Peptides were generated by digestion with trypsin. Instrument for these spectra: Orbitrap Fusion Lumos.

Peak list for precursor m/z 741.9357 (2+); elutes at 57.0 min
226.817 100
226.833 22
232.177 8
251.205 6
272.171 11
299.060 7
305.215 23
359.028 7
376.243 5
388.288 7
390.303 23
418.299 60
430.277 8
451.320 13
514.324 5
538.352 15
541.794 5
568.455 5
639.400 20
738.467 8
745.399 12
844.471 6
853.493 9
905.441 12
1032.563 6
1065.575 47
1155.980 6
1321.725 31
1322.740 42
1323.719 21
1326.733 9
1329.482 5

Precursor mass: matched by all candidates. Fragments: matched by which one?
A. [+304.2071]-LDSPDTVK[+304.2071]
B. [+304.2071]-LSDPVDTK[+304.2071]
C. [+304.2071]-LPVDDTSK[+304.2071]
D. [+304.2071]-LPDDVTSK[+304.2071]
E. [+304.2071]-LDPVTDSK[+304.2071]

D ([+304.2071]-LPDDVTSK[+304.2071]).

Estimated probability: 0.99
Matched peaks:
mz,ion
418.299,b1
1065.575,y7
390.303,a1
305.215,cleaved tag
639.400,y3
538.352,y2
451.320,y1
745.399,b4
853.493,y5
738.467,y4
1032.563,b7
844.471,b5